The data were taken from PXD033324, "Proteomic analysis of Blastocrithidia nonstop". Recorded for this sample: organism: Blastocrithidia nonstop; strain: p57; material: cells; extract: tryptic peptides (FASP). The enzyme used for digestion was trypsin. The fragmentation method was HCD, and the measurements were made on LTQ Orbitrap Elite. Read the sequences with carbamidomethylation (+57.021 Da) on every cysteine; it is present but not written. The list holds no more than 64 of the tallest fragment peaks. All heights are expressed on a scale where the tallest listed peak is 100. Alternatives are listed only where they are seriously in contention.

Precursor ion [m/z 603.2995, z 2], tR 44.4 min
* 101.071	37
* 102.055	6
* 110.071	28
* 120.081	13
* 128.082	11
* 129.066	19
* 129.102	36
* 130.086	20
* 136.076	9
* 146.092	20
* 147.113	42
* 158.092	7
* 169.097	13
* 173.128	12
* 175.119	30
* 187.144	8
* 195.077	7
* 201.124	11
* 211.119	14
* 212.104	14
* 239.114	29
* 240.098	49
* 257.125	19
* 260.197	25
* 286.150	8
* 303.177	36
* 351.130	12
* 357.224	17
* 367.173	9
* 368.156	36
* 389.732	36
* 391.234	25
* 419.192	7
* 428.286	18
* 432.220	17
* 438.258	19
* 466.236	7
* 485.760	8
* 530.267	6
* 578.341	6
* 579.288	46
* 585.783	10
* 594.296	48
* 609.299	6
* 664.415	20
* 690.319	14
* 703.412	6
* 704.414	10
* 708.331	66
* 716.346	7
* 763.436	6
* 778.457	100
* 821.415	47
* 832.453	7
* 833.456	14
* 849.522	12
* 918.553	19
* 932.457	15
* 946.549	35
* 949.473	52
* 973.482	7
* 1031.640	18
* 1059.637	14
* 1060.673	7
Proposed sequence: QQQLEFEQR, probability 98%
Modifications: none | Elemental formula: C51H80N16O18 | Intensity explained: 44% | Cleavages seen: 7 of 8 | Precursor neutral mass: 1204.584 Da | Order taken from the database: none
Identified fragments:
ion	m/z
y1	175.119
y2	303.177
y3	432.220
y4	579.288
y5	708.331
y6	821.415
y7	949.473
b2	257.125
y1-17	158.092
y2-17	286.150
y5-18	690.319
y7-18(2+)	466.236
y8-18(2+)	530.267
b2-18	239.114
b2-17	240.098
b3-18	367.173
b3-17	368.156
b5-18	609.299
a1	101.071
precursor-18(2+)	594.296
immonium E	102.055
immonium F	120.081